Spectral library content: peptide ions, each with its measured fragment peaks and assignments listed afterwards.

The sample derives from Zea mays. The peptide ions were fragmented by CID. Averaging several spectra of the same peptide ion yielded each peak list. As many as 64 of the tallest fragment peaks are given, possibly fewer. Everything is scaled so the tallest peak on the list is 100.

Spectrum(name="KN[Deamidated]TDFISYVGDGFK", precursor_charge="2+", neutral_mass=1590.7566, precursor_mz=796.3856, mz_values=[244.123, 351.192, 399.215, 422.208, 432.145, 432.191, 450.199, 460.196, 497.718, 500.266, 500.771, 523.242, 528.225, 589.360, 608.269, 622.310, 624.304, 679.816, 685.364, 688.826, 692.349, 693.674, 694.012, 694.343, 699.374, 702.434, 720.345, 723.329, 728.024, 728.362, 732.315, 739.352, 759.703, 760.044, 760.380, 765.340, 766.402, 767.367, 785.369, 786.376, 787.374, 787.864, 788.858, 791.715, 792.052, 792.383, 798.056, 798.392, 798.912, 799.323, 808.384, 862.468, 872.401, 881.341, 962.985, 971.482, 971.981, 985.492, 994.424, 999.527, 1040.016, 1133.549, 1348.625, 1465.677], intensity_values=[7, 6, 3, 7, 5, 9, 15, 8, 3, 4, 4, 12, 3, 4, 4, 7, 5, 3, 3, 30, 4, 7, 9, 6, 8, 6, 10, 4, 7, 3, 3, 5, 7, 4, 6, 3, 5, 5, 3, 6, 15, 13, 7, 11, 16, 16, 100, 93, 13, 3, 3, 14, 11, 4, 3, 17, 30, 7, 8, 10, 6, 3, 8, 4], label=["b2", "y3", "", "", "", "", "", "b4", "", "", "", "y5", "", "", "", "y6", "y11^2", "", "", "", "a6", "", "", "", "", "", "b6", "b13^2", "", "", "y13^2", "", "", "", "", "", "", "y7-H2O", "y7", "", "p-H2O^2", "p-NH3^2", "", "", "", "", "", "", "", "", "", "", "y8", "", "", "", "", "y9", "", "", "", "", "y12", ""])
Confidence in the match: 0.99